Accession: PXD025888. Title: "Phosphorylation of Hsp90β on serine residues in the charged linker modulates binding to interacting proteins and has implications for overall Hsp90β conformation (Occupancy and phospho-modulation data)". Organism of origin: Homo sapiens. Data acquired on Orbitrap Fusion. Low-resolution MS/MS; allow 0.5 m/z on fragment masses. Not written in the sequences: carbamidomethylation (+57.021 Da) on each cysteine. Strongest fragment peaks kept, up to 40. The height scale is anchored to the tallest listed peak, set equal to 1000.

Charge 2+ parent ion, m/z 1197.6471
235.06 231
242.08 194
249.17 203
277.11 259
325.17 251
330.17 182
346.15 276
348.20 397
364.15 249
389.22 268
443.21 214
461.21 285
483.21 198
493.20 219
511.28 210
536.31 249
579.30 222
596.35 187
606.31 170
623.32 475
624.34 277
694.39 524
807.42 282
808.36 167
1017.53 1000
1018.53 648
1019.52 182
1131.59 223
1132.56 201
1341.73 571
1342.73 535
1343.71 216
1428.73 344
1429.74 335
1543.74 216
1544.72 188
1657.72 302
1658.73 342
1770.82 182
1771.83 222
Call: LYSFLLNDSPLNPLLASFFSK(+8.01) [very strong]
Precursor error: +1.4 ppm
Explained intensity: 80%
Bond coverage: 16 of 20
Protein match: Serine/threonine-protein phosphatase 6 regulatory subunit 3 (PPP6R3, Q5H9R7)
Protein positions: 106-126
Protein's organism: Homo sapiens
Neutral mass: 2393.280 Da
Assignments: 242.08 [y2] | 389.22 [y3] | 536.31 [y4] | 623.32 [y5] | 694.39 [y6] | 807.42 [y7] | 1017.53 [y9] | 1131.59 [y10] | 1341.73 [y12] | 1428.73 [y13] | 1543.74 [y14] | 1657.72 [y15] | 1770.82 [y16] | 277.11 [b2] | 364.15 [b3] | 511.28 [b4] | 624.34 [b5] | 1771.83 [b16] | 346.15 [b3-H2O] | 493.20 [b4-H2O] | 249.17 [a2] | 483.21 [a4] | 596.35 [a5] | 606.31 [b5-H2O or y5-NH3] | 808.36 [y7 iso1] | 1018.53 [y9 iso1] | 1342.73 [y12 iso1] | 1429.74 [y13 iso1] | 1544.72 [y14 iso1] | 1658.73 [y15 iso1]